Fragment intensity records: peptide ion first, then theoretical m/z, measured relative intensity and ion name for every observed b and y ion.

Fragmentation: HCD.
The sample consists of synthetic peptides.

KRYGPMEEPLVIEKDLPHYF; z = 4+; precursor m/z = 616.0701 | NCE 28
mz 166.086 intens 27 (y1)
mz 285.203 intens 3 (b2)
mz 301.674 intens 14 (b5++)
mz 329.150 intens 66 (y2)
mz 367.194 intens 30 (b6++)
mz 431.716 intens 28 (b7++)
mz 448.267 intens 2 (b3)
mz 460.237 intens 13 (y7++)
mz 466.208 intens 13 (y3)
mz 490.938 intens 30 (y12+++)
mz 496.237 intens 72 (b8++)
mz 505.288 intens 7 (b4)
mz 524.759 intens 6 (y8++)
mz 544.763 intens 28 (b9++)
mz 563.261 intens 44 (y4)
mz 581.301 intens 20 (y9++)
mz 595.978 intens 21 (b15+++)
mz 601.305 intens 86 (b10++)
mz 630.835 intens 19 (y10++)
mz 633.673 intens 22 (b16+++)
mz 650.840 intens 100 (b11++)
mz 652.997 intens 7 (y16+++)
mz 666.024 intens 30 (b17+++)
mz 676.345 intens 14 (y5)
mz 687.377 intens 11 (y11++)
mz 707.382 intens 32 (b12++)
mz 711.710 intens 61 (b18+++)
mz 733.381 intens 10 (b6)
mz 735.903 intens 88 (y12++)
mz 771.903 intens 20 (b13++)
mz 778.393 intens 3 (y19+++)
mz 791.372 intens 31 (y6)
mz 800.424 intens 14 (y13++)
mz 862.424 intens 13 (b7)
mz 864.946 intens 17 (y14++)
mz 893.464 intens 4 (b15++)
mz 919.467 intens 21 (y7)
mz 930.466 intens 5 (y15++)
mz 950.006 intens 6 (b16++)
mz 991.467 intens 20 (b8)
mz 998.532 intens 4 (b17++)
mz 1048.510 intens 22 (y8)
mz 1161.594 intens 16 (y9)
mz 1260.662 intens 4 (y10)

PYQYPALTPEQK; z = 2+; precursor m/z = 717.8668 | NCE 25
mz 147.113 intens 3 (y1)
mz 261.123 intens 25 (b2)
mz 275.171 intens 5 (y2)
mz 389.182 intens 70 (b3)
mz 404.214 intens 1 (y3)
mz 442.248 intens 3 (y8++)
mz 501.267 intens 33 (y4)
mz 523.779 intens 2 (y9++)
mz 552.245 intens 39 (b4)
mz 587.809 intens 4 (y10++)
mz 602.314 intens 14 (y5)
mz 649.298 intens 3 (b5)
mz 669.340 intens 3 (y11++)
mz 715.398 intens 5 (y6)
mz 720.335 intens 3 (b6)
mz 786.436 intens 5 (y7)
mz 833.419 intens 6 (b7)
mz 883.488 intens 100 (y8)
mz 934.467 intens 9 (b8)
mz 1046.552 intens 33 (y9)
mz 1160.562 intens 2 (b10)
mz 1174.610 intens 18 (y10)
mz 1288.621 intens 1 (b11)
mz 1337.674 intens 4 (y11)

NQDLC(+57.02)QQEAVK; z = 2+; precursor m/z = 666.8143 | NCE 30
mz 147.113 intens 40 (y1)
mz 243.109 intens 59 (b2)
mz 246.181 intens 24 (y2)
mz 317.218 intens 29 (y3)
mz 358.136 intens 43 (b3)
mz 446.261 intens 19 (y4)
mz 471.220 intens 12 (b4)
mz 574.320 intens 16 (y5)
mz 609.793 intens 4 (y10++)
mz 702.378 intens 23 (y6)
mz 862.409 intens 73 (y7)
mz 975.493 intens 47 (y8)
mz 1090.520 intens 100 (y9)

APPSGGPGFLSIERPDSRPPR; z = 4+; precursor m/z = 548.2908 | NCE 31
mz 169.097 intens 19 (b2)
mz 175.119 intens 2 (y1)
mz 266.150 intens 1 (b3)
mz 272.172 intens 1 (y2)
mz 306.682 intens 65 (y5++)
mz 327.518 intens 1 (y8+++)
mz 353.182 intens 1 (b4)
mz 369.224 intens 3 (y3)
mz 410.203 intens 1 (b5)
mz 412.722 intens 1 (y7++)
mz 437.237 intens 1 (y11+++)
mz 467.225 intens 1 (b6)
mz 490.773 intens 3 (y8++)
mz 542.962 intens 1 (y14+++)
mz 555.294 intens 1 (y9++)
mz 575.313 intens 6 (y15+++)
mz 594.320 intens 4 (y16+++)
mz 611.836 intens 1 (y10++)
mz 612.358 intens 2 (y5)
mz 613.327 intens 9 (y17+++)
mz 621.299 intens 1 (b8)
mz 640.331 intens 1 (b19+++)
mz 642.338 intens 18 (y18+++)
mz 655.352 intens 4 (y11++)
mz 674.689 intens 100 (y19+++)
mz 707.040 intens 2 (y20+++)
mz 711.894 intens 3 (y12++)
mz 785.428 intens 1 (y13++)
mz 789.899 intens 1 (b16++)
mz 813.939 intens 1 (y14++)
mz 862.466 intens 5 (y15++)
mz 890.976 intens 2 (y16++)
mz 919.487 intens 7 (y17++)
mz 959.992 intens 1 (b19++)
mz 963.003 intens 9 (y18++)
mz 968.484 intens 1 (b11)

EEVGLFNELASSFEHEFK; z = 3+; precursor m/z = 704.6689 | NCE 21
mz 147.113 intens 1 (y1)
mz 259.092 intens 18 (b2)
mz 294.181 intens 2 (y2)
mz 358.161 intens 4 (b3)
mz 415.182 intens 1 (b4)
mz 423.224 intens 1 (y3)
mz 505.733 intens 2 (y8++)
mz 528.266 intens 2 (b5)
mz 541.251 intens 2 (y9++)
mz 560.283 intens 1 (y4)
mz 597.793 intens 2 (y10++)
mz 662.314 intens 4 (y11++)
mz 689.325 intens 1 (y5)
mz 719.336 intens 23 (y12++)
mz 792.870 intens 100 (y13++)
mz 836.394 intens 1 (y6)
mz 849.412 intens 16 (y14++)
mz 877.923 intens 78 (y15++)
mz 918.420 intens 1 (b8)
mz 923.426 intens 1 (y7)
mz 927.457 intens 33 (y16++)
mz 991.978 intens 1 (y17++)
mz 1010.458 intens 2 (y8)
mz 1081.495 intens 2 (y9)

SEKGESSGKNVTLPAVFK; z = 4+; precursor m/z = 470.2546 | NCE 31
mz 147.113 intens 18 (y1)
mz 173.092 intens 4 (b3++)
mz 197.128 intens 2 (y3++)
mz 217.082 intens 10 (b2)
mz 266.124 intens 2 (b5++)
mz 281.173 intens 92 (y5++)
mz 294.181 intens 36 (y2)
mz 309.640 intens 3 (b6++)
mz 337.715 intens 1 (y6++)
mz 345.177 intens 3 (b3)
mz 388.239 intens 2 (y7++)
mz 391.905 intens 1 (y11+++)
mz 393.250 intens 17 (y3)
mz 402.198 intens 9 (b4)
mz 445.714 intens 3 (b9++)
mz 464.287 intens 28 (y4)
mz 502.736 intens 13 (b10++)
mz 531.241 intens 14 (b5)
mz 552.270 intens 21 (b11++)
mz 558.842 intens 2 (y10++)
mz 561.340 intens 100 (y5)
mz 587.353 intens 4 (y11++)
mz 602.794 intens 18 (b12++)
mz 618.273 intens 5 (b6)
mz 659.336 intens 4 (b13++)
mz 674.424 intens 5 (y6)
mz 705.305 intens 3 (b7)
mz 762.326 intens 2 (b8)
mz 775.471 intens 2 (y7)
mz 890.421 intens 4 (b9)
mz 1004.464 intens 2 (b10)
mz 1103.533 intens 1 (b11)

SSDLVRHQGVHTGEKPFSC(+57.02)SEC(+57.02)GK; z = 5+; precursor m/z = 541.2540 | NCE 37
mz 147.113 intens 36 (y1)
mz 175.071 intens 52 (b2)
mz 204.134 intens 45 (y2)
mz 290.098 intens 19 (b3)
mz 364.165 intens 75 (y3)
mz 370.639 intens 7 (y6++)
mz 398.209 intens 6 (b7++)
mz 490.749 intens 9 (b9++)
mz 493.208 intens 19 (y4)
mz 536.215 intens 40 (y9++)
mz 541.901 intens 10 (y14+++)
mz 580.240 intens 64 (y5)
mz 600.263 intens 10 (y10++)
mz 693.295 intens 11 (y12++)
mz 740.270 intens 39 (y6)
mz 743.819 intens 23 (y13++)
mz 812.348 intens 15 (y14++)
mz 827.302 intens 100 (y7)
mz 974.371 intens 37 (y8)
mz 1071.423 intens 57 (y9)
mz 1079.559 intens 11 (b10)